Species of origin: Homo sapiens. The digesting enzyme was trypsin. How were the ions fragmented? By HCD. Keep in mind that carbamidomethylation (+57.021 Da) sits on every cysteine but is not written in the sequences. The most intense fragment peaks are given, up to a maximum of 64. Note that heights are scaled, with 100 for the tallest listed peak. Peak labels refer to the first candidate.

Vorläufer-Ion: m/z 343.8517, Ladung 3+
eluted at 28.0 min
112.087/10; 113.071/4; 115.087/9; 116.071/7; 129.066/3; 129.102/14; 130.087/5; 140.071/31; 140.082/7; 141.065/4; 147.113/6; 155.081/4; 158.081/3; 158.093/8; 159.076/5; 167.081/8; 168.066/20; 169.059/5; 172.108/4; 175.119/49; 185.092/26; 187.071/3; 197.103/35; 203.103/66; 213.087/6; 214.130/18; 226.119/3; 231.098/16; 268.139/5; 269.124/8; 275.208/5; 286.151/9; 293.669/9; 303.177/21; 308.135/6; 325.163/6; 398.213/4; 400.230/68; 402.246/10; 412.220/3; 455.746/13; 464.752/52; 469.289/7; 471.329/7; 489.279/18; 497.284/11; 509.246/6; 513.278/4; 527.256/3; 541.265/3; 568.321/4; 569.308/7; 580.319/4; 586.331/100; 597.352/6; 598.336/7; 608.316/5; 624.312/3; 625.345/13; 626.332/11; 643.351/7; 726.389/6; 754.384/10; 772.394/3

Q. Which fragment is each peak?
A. 175.119 [y1 +R], 303.177 [y2 +Q], 402.246 [y3 +V], 489.279 [y4 +S], 586.331 [y5 +P], 293.669 [y5 2+], 400.230 [y7 2+ +GR], 464.752 [y8 2+ +E], 231.098 [b2 +TE], 158.093 [y1-NH3], 286.151 [y2-NH3], 568.321 [y5-H2O], 569.308 [y5-NH3], 455.746 [y8-H2O 2+], 213.087 [b2-H2O], 203.103 [a2], 159.076 [internal EG-CO], 167.081 [internal PS-H2O], 169.059 [internal EG-H2O], 185.092 [internal PS], 187.071 [internal EG], 214.130 [internal GR], 398.213 [internal GRPS], 412.220 [internal PSVQ], 112.087 [imm. R-NH3]

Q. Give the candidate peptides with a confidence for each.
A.
1) TEGRPSVQR 0.99